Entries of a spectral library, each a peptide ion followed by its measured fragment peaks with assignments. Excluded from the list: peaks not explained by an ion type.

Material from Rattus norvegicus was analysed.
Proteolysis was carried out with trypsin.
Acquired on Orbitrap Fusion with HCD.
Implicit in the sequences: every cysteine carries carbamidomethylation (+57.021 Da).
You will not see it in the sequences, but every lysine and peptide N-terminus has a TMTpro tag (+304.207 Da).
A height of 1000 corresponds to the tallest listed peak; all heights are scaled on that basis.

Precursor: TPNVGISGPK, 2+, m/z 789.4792
212.103:138 (int PN)
305.215:358 (tag ion)
311.171:59 (int PNV)
368.193:88 (int PNVG)
378.267:229 (a_1)
406.262:1000 (b_1)
451.320:249 (y_1)
481.277:46 (int PNVGI)
548.373:461 (y_2)
586.851:36 (y_9++)
605.394:464 (y_3)
617.358:200 (b_3)
674.415:55 (y_4-H2O)
688.431:116 (a_4)
692.426:563 (y_4)
716.426:164 (b_4)
773.447:206 (b_5)
780.969:58 (parent-NH3++)
805.510:82 (y_5)
858.536:99 (a_6)
862.531:299 (y_6)
886.531:144 (b_6)
961.599:75 (y_7)
973.567:51 (b_7)
1012.566:38 (b_8-H2O)
1030.583:58 (b_8)
1154.687:31 (y_9-H2O)
1172.695:382 (y_9)
Confidence: firm

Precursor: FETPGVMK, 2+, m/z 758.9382
120.081:31 (imm F)
155.081:44 (int PG)
254.150:92 (int PGV)
305.214:397 (tag ion)
385.190:39 (int PGVM)
424.288:265 (a_1)
451.320:583 (y_1)
452.283:435 (b_1)
553.330:154 (a_2)
581.325:692 (b_2)
582.360:387 (y_2)
654.378:178 (a_3)
664.362:79 (b_3-H2O)
681.429:96 (y_3)
682.373:605 (b_3)
738.449:146 (y_4)
749.936:26 (parent-H2O++)
835.503:1000 (y_5)
836.447:168 (b_5)
907.520:98 (a_6)
935.516:249 (b_6)
936.550:187 (y_6)
1047.581:32 (y_7-H2O)
1065.591:91 (y_7)
1066.555:105 (b_7)
Confidence: firm

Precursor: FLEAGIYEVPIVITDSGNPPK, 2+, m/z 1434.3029
136.076:22 (imm Y)
183.149:49 (int PI-CO)
211.144:55 (int PI)
293.113:40 (int YE)
305.214:109 (tag ion)
310.212:88 (int VPI)
423.296:27 (int PIVI)
424.287:95 (a_1)
451.319:397 (y_1)
452.282:295 (b_1)
537.371:33 (a_2)
548.372:272 (y_2)
565.366:138 (b_2)
627.414:61 (y_3-H2O)
639.371:13 (int PIVITD)
645.424:1000 (y_3)
666.414:45 (a_3)
694.408:252 (b_3)
737.451:17 (a_4)
742.441:16 (y_4-NH3)
759.467:37 (y_4)
765.446:131 (b_4)
816.488:42 (y_5)
822.467:297 (b_5)
903.520:48 (y_6)
907.555:70 (a_6)
935.551:230 (b_6)
1018.547:17 (y_7)
1070.621:13 (a_7)
1098.613:86 (b_7)
1119.596:38 (y_8)
1199.661:15 (y_20-H2O++)
1227.656:198 (b_8)
1232.677:18 (y_9)
1233.679:19 (y_9 M+1)
1298.729:13 (a_9)
1326.725:111 (b_9)
1327.727:127 (b_9 M+1)
1541.883:13 (y_12)
1542.880:15 (y_12 M+1)
Confidence: firm

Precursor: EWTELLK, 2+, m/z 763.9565
159.092:101 (imm W)
305.214:546 (tag ion)
406.262:232 (a_1)
417.176:47 (int WTE)
434.257:790 (b_1)
451.320:1000 (y_1)
564.404:456 (y_2)
592.341:96 (a_2)
620.336:254 (b_2)
677.488:262 (y_3)
721.383:202 (b_3)
806.530:129 (y_4)
822.431:87 (a_4)
832.415:68 (b_4-H2O)
850.426:564 (b_4)
907.578:164 (y_5)
935.515:109 (a_5)
963.510:463 (b_5)
1076.595:246 (b_6)
1093.657:151 (y_6)
Confidence: firm

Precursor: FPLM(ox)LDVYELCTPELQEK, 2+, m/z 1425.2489
120.081:33 (imm F)
136.075:34 (imm Y)
305.214:413 (tag ion)
358.179:92 (int PLM(ox))
424.287:493 (a_1)
451.319:375 (y_1)
452.282:1000 (b_1)
471.263:40 (int PLM(ox)L)
549.336:43 (b_2)
580.362:140 (y_2)
586.290:79 (int PLM(ox)LD)
634.424:60 (a_3)
662.419:141 (b_3)
685.356:32 (int PLM(ox)LDV)
708.420:98 (y_3)
745.455:72 (b_4-CH4SO)
821.504:80 (y_4)
973.566:99 (b_6-CH4SO)
1037.567:61 (b_6)
1047.600:242 (y_6)
1072.636:36 (b_7-CH4SO)
1148.647:40 (y_7)
1149.651:47 (y_7 M+1)
Confidence: firm

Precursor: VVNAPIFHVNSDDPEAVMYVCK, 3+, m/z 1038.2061
120.081:72 (imm F)
298.139:48 (int PEA)
305.214:404 (tag ion)
376.287:99 (a_1)
404.282:203 (b_1)
451.319:1000 (y_1)
503.350:70 (b_2)
591.850:168 (b_8++)
611.350:213 (y_2)
617.393:166 (b_3)
688.430:324 (b_4)
856.948:147 (b_13++)
870.572:55 (a_6)
873.480:105 (y_4)
898.566:239 (b_6)
969.997:57 (b_15++)
1004.519:78 (y_5)
1005.521:82 (b_16++)
1045.635:167 (b_7)
1103.588:48 (y_6)
Confidence: firm